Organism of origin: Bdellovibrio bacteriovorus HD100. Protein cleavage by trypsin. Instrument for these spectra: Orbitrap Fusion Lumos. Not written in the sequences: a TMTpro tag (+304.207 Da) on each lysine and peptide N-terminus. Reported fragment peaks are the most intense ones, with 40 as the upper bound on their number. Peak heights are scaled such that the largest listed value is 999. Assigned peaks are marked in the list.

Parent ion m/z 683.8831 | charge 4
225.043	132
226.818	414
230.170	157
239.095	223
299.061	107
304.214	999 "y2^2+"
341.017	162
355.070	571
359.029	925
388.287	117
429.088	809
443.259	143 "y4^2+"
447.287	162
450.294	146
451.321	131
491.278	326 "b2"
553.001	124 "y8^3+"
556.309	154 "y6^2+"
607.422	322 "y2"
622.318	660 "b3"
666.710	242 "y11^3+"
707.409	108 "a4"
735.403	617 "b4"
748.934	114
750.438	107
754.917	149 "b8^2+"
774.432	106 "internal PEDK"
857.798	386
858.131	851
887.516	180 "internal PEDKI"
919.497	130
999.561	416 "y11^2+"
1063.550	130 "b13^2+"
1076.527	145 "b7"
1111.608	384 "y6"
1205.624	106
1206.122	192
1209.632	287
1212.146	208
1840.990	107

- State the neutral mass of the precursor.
  Mass (neutral) 2731.503 Da, computed as (m/z − 1.00728) × 4.

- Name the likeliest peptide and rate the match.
  * GEMIPEDKIPEYDKR (confidence 99%)

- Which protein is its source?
  DNA polymerase III subunit alpha (dnaE, Q6MLD4), residues 324 to 338.

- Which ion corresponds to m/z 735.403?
  At m/z 735.403 the ion is b4, which denotes the first 4 residues (GEMI), charge 1+.

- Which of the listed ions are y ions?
  y2, y4, y6, y8 and y11.

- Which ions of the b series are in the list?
  b2, b3, b4, b7, b8 and b13.